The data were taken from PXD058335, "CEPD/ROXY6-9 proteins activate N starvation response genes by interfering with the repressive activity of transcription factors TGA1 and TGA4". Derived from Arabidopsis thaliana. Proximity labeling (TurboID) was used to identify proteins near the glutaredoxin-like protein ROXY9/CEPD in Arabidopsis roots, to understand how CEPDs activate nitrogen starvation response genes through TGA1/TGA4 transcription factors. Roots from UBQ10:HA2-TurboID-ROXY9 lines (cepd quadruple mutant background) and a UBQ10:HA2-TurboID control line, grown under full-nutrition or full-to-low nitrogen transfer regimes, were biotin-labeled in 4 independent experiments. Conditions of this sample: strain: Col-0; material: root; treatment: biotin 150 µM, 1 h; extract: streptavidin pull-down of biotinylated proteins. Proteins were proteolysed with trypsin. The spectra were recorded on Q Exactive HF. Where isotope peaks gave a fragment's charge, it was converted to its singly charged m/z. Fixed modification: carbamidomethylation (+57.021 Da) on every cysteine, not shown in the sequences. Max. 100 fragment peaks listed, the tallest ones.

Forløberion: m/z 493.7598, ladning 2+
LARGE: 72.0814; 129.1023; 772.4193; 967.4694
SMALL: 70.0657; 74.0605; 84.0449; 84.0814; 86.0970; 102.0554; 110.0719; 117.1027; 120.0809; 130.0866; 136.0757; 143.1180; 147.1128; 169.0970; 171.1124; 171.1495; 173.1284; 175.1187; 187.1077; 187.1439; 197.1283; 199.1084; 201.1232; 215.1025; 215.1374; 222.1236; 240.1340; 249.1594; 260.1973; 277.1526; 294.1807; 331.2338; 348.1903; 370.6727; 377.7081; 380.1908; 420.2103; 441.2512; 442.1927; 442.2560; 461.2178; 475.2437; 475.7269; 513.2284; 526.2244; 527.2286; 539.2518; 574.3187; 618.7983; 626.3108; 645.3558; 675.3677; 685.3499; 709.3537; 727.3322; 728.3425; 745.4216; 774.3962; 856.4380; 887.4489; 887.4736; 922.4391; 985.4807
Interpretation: VDPTNEALK
How sure: firm
PTMs: none
Molecular formula: C42H71N11O16
Calculated monoisotopic mass: 985.5080 Da
Precursor mass error: -3.0 ppm
Share of listed intensity explained: 63%
Bonds covered: 7 of 8
Measured neutral mass: 985.505 Da
Interpreted peaks:
  147.11 y1
  260.20 y2
  331.23 y3
  574.32 y5
  675.37 y6
  772.42 y7
  887.45 y8
  215.10 b2
  727.33 b7
  129.10 y1-H2O
  130.09 y1-NH3
  377.71 y7-H2O^2
  187.11 a2
  171.11 internal-PT-CO
  199.11 internal-PT
  442.19 internal-PTNE
  513.23 internal-PTNEA
  626.31 internal-PTNEAL
  70.07 P immonium
  72.08 V immonium
  74.06 T immonium
  84.04 E-H2O immonium
  84.08 K-NH3 immonium
  86.10 L/I immonium
  102.06 E immonium